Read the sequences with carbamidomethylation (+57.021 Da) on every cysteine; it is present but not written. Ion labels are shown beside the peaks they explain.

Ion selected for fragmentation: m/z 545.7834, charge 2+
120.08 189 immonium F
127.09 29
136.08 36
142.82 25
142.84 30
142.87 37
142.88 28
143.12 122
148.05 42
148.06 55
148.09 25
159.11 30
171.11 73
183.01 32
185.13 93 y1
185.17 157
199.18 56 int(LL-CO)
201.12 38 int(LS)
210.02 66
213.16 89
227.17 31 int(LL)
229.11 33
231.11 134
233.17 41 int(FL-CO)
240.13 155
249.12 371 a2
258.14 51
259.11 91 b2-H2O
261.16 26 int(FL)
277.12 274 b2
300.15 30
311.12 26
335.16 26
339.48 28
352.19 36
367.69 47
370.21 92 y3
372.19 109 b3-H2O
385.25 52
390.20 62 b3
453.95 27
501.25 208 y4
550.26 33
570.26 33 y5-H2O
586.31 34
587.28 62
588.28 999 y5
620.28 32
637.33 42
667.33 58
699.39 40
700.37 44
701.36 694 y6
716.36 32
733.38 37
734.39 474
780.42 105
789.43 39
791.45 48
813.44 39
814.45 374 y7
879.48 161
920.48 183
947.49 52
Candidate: EFLLSMANR(+10)
Estimated probability: 0.99
Modified residues: a heavy SILAC label on R9 | Molecular formula: C41[13C]6H77N9[15N]4O14S | Monoisotopic mass: 1089.5516 Da | Precursor mass error: +0.6 ppm | Bonds covered: 6 of 8 | Order not fixed by the main ion series: E1-F2, A7-N8

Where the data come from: Taxon: Homo sapiens. For digestion, trypsin was used. Acquisition: HCD on Orbitrap Fusion.